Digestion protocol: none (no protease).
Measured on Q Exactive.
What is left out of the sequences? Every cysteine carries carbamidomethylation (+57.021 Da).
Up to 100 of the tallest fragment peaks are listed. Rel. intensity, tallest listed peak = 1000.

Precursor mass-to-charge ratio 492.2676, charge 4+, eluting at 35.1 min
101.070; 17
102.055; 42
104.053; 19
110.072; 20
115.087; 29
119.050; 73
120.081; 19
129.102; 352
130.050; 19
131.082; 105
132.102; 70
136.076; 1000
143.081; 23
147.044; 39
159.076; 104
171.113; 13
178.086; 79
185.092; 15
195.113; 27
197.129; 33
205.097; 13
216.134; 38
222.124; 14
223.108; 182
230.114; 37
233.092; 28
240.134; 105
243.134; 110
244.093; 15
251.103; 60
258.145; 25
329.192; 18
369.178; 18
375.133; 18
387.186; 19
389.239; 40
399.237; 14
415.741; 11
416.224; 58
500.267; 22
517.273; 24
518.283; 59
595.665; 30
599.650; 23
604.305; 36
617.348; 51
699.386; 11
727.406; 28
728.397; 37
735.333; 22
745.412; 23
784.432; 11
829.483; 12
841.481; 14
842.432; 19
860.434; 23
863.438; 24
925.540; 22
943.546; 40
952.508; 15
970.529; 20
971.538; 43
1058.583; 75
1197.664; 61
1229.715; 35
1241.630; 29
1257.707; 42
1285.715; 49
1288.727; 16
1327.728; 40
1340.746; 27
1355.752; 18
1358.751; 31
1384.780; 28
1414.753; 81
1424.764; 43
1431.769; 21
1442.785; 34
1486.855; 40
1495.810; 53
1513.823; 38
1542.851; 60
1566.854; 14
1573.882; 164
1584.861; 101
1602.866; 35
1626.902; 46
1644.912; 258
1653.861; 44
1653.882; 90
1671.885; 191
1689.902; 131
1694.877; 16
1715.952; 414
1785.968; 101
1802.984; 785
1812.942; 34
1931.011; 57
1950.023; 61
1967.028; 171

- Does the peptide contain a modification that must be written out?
  No modifications to list.

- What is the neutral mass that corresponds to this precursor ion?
  Result 1965.041 Da; calc: (m/z − 1.00728) × 4.

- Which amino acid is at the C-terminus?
  Leucine or isoleucine, i.e. L/I.

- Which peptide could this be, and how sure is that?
  YSAASKEKKLDQVEKEL
Reliability: 0.99

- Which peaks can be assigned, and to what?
  imm. Q 101.070
imm. E 102.055
int(AA-28) 115.087
int(SA-28) 131.082
y1 132.102
imm. Y 136.076
int(AA) 143.081
int(SA) 159.076
int(SK) 216.134
a2 223.108
int(SAA) 230.114
b2-18 233.092
int(KE-18) 240.134
y2-18 243.134
int(DQ) 244.093
b2 251.103
int(KE) 258.145
b7^2 369.178
int(EKE) 387.186
y3 389.239
y4-18 500.267
y4 518.283
y5 617.348
y6-18 727.406
y6 745.412
y7-18 842.432
y7 860.434
y10 1229.715
y11-18 1340.746
y11 1358.751
y12 1486.855
y13 1573.882
y14-18 1626.902
y14 1644.912
y15 1715.952
y16-17 1785.968
y16 1802.984

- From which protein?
  ATP synthase peripheral stalk subunit OSCP, mitochondrial (Atp5po, Q9DB20), residues 46 to 62.